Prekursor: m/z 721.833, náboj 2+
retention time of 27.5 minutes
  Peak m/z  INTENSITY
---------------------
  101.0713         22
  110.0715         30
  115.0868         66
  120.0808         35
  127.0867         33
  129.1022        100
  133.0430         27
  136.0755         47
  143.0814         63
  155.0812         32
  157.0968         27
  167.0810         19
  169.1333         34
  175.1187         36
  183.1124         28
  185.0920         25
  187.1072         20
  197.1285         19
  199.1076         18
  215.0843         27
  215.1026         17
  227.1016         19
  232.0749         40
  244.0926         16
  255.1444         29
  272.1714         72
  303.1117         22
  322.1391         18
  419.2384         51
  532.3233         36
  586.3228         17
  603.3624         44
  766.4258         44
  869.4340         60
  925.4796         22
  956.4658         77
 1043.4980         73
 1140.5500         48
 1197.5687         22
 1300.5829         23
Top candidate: AACGPSSCYALFPR (almost certain, 99%)
Matched intensity: 70% | Bonds covered: 12 of 13 | Protein's organism: Homo sapiens | Order taken from the database: none
Fragment ions:
175.1187: y1
272.1714: y2
419.2384: y3
532.3233: y4
603.3624: y5
766.4258: y6
869.4340: y7
956.4658: y8
1043.4980: y9
1140.5500: y10
1197.5687: y11
1300.5829: y12
143.0814: b2
303.1117: b4
255.1444: y2-NH3
115.0868: a2
127.0867: int(GP-CO)
155.0812: int(GP)
157.0968: int(PS-CO)
167.0810: int(PS-H2O)
185.0920: int(PS)
232.0749: int(ACG)
120.0808: imm F
136.0755: imm Y

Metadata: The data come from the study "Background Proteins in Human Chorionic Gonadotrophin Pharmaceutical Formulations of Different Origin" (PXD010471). The analysed material came from Homo sapiens. The protease used was trypsin. Run on Q Exactive, fragmented with HCD.